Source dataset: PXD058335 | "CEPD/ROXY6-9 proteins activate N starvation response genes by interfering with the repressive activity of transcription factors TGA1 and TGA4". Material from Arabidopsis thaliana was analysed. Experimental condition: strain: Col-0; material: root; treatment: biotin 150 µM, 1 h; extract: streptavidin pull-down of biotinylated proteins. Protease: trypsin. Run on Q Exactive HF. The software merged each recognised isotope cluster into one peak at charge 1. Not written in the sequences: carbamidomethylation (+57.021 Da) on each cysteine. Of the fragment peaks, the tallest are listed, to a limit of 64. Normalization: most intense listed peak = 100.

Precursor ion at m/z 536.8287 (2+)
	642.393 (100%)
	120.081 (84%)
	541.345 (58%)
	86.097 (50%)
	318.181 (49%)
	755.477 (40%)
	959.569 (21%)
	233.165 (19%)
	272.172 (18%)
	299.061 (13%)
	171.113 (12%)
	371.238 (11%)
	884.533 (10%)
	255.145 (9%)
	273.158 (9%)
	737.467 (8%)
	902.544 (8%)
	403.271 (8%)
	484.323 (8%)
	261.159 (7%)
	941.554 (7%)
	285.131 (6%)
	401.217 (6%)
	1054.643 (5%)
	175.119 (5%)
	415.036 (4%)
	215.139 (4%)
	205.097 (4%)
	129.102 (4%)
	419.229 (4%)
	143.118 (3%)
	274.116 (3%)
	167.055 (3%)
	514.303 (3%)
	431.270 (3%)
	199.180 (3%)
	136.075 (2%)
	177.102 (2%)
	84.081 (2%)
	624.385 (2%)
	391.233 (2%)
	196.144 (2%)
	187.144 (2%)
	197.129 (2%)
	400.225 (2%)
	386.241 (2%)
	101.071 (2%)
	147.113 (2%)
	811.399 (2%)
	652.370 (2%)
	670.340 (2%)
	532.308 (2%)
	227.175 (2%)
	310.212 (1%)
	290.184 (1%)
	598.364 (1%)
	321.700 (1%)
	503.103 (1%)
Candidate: LGFLTGLVPR
Estimated probability: 99%
Modifications: none | Elemental formula: C51H85N13O12 | Calculated monoisotopic mass: 1071.6441 Da | Explained intensity: 88% | Bonds covered: 9 of 9 | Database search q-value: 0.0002 | Precursor neutral mass: 1071.643 Da | Stretches of unproven order: none
Ion assignments: 642.393 y6; 120.081 Imm-F; 541.345 y5; 86.097 Imm-L/I; 318.181 b3; 755.477 y7; 959.569 y9; 233.165 FL-CO internal; 272.172 y2; 171.113 b2; 371.238 y3; 884.533 y8-H2O; 255.145 y2-NH3; 737.467 y7-H2O; 902.544 y8; 403.271 a4; 484.323 y4; 261.159 FL internal; 941.554 y9-H2O; 175.119 y1; 215.139 LT internal; 205.097 GF internal; 419.229 GFLT internal; 143.118 a2; 514.303 b5-H2O; 431.270 b4; 177.102 GF-CO internal; 624.385 y6-H2O; 187.144 LT-CO internal; 197.129 VP internal; 532.308 b5; 310.212 LVP internal; 290.184 a3; 321.700 y6²⁺